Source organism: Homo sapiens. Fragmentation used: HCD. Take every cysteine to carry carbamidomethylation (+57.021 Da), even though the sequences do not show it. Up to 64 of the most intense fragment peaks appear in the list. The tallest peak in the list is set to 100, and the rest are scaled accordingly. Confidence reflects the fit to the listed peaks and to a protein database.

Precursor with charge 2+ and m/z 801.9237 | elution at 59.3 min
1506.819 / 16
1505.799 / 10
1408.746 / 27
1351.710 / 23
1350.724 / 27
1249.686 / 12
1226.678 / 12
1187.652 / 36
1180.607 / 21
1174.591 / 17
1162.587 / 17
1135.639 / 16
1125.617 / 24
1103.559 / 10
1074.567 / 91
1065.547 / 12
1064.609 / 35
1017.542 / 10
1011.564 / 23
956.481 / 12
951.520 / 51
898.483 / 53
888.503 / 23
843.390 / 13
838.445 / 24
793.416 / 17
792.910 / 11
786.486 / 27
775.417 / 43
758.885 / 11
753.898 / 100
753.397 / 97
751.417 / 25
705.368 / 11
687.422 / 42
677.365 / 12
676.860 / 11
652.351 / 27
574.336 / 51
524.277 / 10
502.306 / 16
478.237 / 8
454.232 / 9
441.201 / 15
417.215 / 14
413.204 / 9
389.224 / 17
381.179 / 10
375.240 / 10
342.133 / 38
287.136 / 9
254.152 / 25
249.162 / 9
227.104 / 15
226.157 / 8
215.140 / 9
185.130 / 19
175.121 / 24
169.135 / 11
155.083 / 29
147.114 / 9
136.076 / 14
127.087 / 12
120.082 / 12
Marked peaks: y13++ isotope (753.898), y13++ (753.397), y7 (898.483), b9 (951.520), y12 (1408.746), y5 (652.351), y6 (751.417), y1 (175.121), y9 (1125.617), y11 (1351.710), y8 (1011.564), precursor-NH3++ (793.416), Y immonium (136.076), b10 (1065.547), F immonium (120.082), a7 (677.365), b7 (705.368), precursor-H2O++ (792.910), y3 (375.240), y13 (1505.799), PGPE internal (381.179), PENL internal (454.232), b5 (478.237)
Call: PPGPENLFVNYLSR, 99%
Explained intensity: 42%
From protein: Protein HID1 (HID1, Q8IV36)
Protein positions: 318-331
Organism: Homo sapiens
Precursor neutral mass: 1601.833 Da
Residues the ladder does not order: P4-E5, L12-S13